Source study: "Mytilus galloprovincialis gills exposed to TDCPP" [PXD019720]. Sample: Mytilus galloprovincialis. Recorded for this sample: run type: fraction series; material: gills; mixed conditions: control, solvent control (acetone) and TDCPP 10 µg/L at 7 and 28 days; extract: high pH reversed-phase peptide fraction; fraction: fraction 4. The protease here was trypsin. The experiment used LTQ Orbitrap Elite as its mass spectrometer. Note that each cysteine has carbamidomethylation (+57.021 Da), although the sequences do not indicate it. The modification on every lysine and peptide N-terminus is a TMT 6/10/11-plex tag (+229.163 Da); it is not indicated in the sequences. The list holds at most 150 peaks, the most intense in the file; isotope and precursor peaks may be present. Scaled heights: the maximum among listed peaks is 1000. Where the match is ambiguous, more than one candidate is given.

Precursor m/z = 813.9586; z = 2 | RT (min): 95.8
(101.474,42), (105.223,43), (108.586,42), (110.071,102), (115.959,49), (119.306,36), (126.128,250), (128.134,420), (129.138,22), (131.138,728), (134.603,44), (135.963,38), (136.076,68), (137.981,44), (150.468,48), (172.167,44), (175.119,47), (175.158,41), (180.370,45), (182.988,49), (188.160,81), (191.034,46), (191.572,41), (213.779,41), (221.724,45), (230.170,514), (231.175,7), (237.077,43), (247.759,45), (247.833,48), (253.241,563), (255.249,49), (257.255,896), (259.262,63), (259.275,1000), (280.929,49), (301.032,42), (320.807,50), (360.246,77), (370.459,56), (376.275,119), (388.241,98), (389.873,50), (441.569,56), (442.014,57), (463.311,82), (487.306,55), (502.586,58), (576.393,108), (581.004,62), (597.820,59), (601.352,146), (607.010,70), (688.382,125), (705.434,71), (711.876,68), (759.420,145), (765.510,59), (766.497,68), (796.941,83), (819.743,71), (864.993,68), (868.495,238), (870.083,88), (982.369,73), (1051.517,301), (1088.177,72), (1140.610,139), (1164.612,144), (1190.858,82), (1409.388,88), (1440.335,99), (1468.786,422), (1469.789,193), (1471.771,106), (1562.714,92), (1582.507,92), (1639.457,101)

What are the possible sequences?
{"GTVNSAYEISK": 0.99}

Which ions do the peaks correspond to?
{"126.128": "tag reporter", "128.134": "tag reporter", "129.138": "tag reporter", "131.138": "tag reporter", "136.076": "immonium Y", "230.170": "intact tag", "231.175": "intact tag+i", "360.246": "a2", "376.275": "y1", "388.241": "b2", "463.311": "y2", "487.306": "b3", "576.393": "y3", "601.352": "b4", "688.382": "b5", "705.434": "y4", "759.420": "b6", "868.495": "y5", "1051.517": "b8", "1140.610": "y8", "1164.612": "b9"}

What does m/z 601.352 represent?
Identity of m/z 601.352: b4 - the first 4 residues (GTVN), charge 1+.